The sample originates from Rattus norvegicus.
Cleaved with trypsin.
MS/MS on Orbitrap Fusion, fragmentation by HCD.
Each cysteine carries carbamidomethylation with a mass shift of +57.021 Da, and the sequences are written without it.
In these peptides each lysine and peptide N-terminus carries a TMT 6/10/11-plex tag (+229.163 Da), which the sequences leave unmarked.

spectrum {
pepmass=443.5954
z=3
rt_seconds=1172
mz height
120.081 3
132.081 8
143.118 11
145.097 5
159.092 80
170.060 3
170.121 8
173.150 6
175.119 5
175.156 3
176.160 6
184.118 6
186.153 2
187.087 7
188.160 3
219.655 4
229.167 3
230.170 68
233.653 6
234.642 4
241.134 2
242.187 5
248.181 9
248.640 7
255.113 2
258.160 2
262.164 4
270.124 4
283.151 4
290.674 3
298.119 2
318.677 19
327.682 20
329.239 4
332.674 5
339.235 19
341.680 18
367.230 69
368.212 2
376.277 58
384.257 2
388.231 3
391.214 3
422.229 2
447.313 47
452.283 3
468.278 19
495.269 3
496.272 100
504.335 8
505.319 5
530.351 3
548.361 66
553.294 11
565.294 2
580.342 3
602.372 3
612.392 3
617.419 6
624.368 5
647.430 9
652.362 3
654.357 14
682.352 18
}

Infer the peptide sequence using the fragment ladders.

Taking the precursor at m/z 443.5954 with its charge of 3+, we get a neutral mass of 1327.764 Da.

y series, reading in from the C-terminus, initial value water plus a proton (19.018):
y1 376.277: +357.259 = K(+229.16)
y2 447.313: +71.036 = A
y3 548.361: +101.048 = T
y4 647.430: +99.069 = V
End of the y ladder to MH+: 681.34 = a gap, not read here

b series, N-terminal residue first, counted from a proton (1.007):
b1 367.230: +366.223 = H with the terminal +229.16
b2 496.272: +129.042 = E
b3 682.352: +186.080 = W

The peptide matched here is HEWVTAK; its mass is calculated as 1327.765 Da.

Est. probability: 95%
Labelled peaks:
  159.092 Imm-W
  184.118 b1++
  230.170 cleaved tag
  248.640 b2++
  332.674 b3-H2O++
  339.235 a1+
  341.680 b3++
  367.230 b1+
  376.277 y1+
  391.214 b4++
  447.313 y2+
  468.278 a2+
  496.272 b2+
  530.351 y3-H2O+
  548.361 y3+
  647.430 y4+
  654.357 a3+
  682.352 b3+